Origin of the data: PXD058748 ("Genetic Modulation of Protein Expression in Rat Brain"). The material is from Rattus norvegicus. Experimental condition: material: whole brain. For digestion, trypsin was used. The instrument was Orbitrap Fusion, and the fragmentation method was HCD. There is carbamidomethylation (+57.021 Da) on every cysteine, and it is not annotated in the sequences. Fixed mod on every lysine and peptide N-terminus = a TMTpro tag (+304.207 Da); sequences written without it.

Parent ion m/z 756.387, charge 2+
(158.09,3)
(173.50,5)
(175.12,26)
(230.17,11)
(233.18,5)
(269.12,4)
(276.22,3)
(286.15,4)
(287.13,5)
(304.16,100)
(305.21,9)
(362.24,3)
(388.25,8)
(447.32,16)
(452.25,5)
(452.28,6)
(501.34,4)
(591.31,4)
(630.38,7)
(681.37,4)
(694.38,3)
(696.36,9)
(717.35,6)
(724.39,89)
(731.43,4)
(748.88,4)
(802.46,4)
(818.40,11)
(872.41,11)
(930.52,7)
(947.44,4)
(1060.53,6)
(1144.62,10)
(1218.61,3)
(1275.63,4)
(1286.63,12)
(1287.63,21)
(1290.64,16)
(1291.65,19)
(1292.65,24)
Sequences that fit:
  M[Oxidation]IETAQVDER (very high)
Modifications: oxidation on M1; Formula: C56[13C]7H107N15[15N]2O23S; Calculated mass: 1510.7622 Da; Share of listed intensity explained: 62%; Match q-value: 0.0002; From protein: Ras-related protein Rab-21 (Rab21, Q6AXT5); Protein positions: 178-187; Organism: Rattus norvegicus
Peak annotations:
158.09,y1-NH3+
175.12,y1+
286.15,y2-H2O+
287.13,y2-NH3+
304.16,y2+
305.21,cleaved tag
452.25,b1+
501.34,b2-CH4SO+
630.38,b3-CH4SO+
694.38,b3+
717.35,y6+
724.39,precursor-CH4SO++
731.43,b4-CH4SO+
802.46,b5-CH4SO+
818.40,y7+
930.52,b6-CH4SO+
947.44,y8+
1060.53,y9+
1144.62,b8-CH4SO+